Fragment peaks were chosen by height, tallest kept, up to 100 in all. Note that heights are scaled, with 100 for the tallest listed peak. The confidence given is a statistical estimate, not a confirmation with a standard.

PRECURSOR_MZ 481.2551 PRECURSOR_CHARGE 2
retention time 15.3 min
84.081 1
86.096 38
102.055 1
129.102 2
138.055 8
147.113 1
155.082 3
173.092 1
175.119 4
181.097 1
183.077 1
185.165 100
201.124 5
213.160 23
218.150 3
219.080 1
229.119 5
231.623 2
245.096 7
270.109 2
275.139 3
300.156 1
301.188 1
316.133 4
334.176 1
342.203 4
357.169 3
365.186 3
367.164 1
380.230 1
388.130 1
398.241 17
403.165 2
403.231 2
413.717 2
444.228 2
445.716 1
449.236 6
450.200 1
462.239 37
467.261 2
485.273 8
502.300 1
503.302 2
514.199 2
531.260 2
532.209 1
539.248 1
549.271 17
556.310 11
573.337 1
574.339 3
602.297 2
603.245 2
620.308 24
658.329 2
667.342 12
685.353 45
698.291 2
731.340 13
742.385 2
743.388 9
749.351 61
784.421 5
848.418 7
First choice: LVEASPM(ox)AK, probability 99%
Modified residues: oxidation on M7 | Calculated monoisotopic mass: 960.4950 Da | Precursor mass error: +0.7 ppm | Intensity explained: 85% | Protein match: Protein RETICULATA, chloroplastic (KIW84_034296, A0A9D4Y2F9) | Position in protein: 404-412 | Protein's organism: Pisum sativum | Precursor neutral mass: 960.496 Da | Stretches of unproven order: none
Peak identities:
84.081: imm. K-NH3
86.096: imm. L/I
102.055: imm. E
129.102: y1-H2O
147.113: y1
185.165: a2
201.124: y2-NH3
213.160: b2
218.150: y2
219.080: internal M(ox)A
229.119: internal VE
231.623: y4 2+
245.096: internal PM(ox)
275.139: y5 2+
300.156: internal VEA
301.188: y3-CH4SO
316.133: internal PM(ox)A
342.203: b3
365.186: y3
398.241: y4-CH4SO
403.165: internal ASPM(ox)
444.228: y4-H2O
462.239: y4
485.273: y5-CH4SO
531.260: y5-H2O
549.271: y5
556.310: y6-CH4SO
602.297: y6-H2O
620.308: y6
685.353: y7-CH4SO
731.340: y7-H2O
749.351: y7
784.421: y8-CH4SO
848.418: y8

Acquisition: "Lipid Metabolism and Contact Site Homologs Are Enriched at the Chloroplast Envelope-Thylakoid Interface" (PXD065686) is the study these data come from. The sample was taken from Lathyrus oleraceus. The sample: material: chloroplast membrane fraction; extract: sucrose gradient membrane fraction, in-gel tryptic digest. Protein cleavage by trypsin. Spectrometer: Orbitrap Eclipse.